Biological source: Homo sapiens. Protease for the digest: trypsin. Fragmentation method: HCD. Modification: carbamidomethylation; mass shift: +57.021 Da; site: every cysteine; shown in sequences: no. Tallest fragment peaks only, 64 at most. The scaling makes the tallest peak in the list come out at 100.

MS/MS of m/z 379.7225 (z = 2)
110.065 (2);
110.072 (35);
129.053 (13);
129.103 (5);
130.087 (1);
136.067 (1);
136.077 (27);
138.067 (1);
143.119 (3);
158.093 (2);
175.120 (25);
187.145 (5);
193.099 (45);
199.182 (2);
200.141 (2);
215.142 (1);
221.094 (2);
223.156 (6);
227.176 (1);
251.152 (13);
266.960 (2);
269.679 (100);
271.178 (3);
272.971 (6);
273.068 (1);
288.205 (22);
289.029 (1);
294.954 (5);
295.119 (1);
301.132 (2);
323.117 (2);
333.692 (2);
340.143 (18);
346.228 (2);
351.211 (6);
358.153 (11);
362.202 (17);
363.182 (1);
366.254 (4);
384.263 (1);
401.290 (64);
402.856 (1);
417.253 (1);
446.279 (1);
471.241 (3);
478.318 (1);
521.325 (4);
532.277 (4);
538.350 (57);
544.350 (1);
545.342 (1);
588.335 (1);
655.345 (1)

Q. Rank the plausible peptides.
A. GYHLIR, probability 0.98

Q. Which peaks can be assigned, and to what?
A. imm. H at 110.072 | imm. Y at 136.077 | y1-NH3 at 158.093 | y1 at 175.120 | a2 at 193.099 | int. LI-CO at 199.182 | b2 at 221.094 | int. HL-CO at 223.156 | int. LI at 227.176 | int. HL at 251.152 | y4(2+) at 269.679 | y2-NH3 at 271.178 | y2 at 288.205 | int. YH at 301.132 | b3-H2O at 340.143 | y5(2+) at 351.211 | b3 at 358.153 | y3-NH3 at 384.263 | y3 at 401.290 | b4 at 471.241 | y4-NH3 at 521.325 | y4 at 538.350